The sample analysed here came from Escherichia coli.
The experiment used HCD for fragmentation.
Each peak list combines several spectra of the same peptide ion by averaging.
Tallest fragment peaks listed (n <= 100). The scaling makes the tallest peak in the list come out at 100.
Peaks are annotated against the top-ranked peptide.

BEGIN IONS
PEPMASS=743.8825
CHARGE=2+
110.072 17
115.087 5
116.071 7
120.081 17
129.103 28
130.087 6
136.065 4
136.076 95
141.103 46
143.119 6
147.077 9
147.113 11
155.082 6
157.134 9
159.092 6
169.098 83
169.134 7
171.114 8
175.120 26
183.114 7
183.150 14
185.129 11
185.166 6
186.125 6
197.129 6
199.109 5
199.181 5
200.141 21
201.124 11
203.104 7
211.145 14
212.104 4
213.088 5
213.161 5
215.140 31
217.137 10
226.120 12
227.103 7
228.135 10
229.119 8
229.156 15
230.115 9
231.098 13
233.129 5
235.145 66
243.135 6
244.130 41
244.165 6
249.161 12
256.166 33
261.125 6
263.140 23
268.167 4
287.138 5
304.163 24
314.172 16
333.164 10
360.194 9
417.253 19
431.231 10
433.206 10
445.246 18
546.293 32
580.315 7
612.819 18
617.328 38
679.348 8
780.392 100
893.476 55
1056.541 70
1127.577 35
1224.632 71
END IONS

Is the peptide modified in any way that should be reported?
No, none.

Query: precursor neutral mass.
Subtract 1.00728 from the m/z and multiply the result by 2: 1485.750 Da.

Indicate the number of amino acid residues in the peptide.
12 residues in total.

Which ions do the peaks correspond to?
{"175.120": "y1", "304.163": "y2", "433.206": "y3", "546.293": "y4", "617.328": "y5", "780.392": "y6", "893.476": "y7", "1056.541": "y8", "1127.577": "y9", "1224.632": "y10", "612.819": "y10++", "263.140": "b2", "360.194": "b3", "431.231": "b4", "287.138": "y2-NH3", "235.145": "a2", "141.103": "internal PA-CO", "157.134": "internal AI-CO", "169.098": "internal PA", "185.129": "internal AI", "215.140": "internal IE-CO", "233.129": "internal YP-CO", "243.135": "internal IE", "261.125": "internal YP", "314.172": "internal AIE", "445.246": "internal PAYI", "679.348": "internal PAYIYA", "136.076": "Y immonium"}

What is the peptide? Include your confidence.
VYPAYIYAIEER
Assignment confidence: 99%
Next best: none

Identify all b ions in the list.
b2, b3 and b4.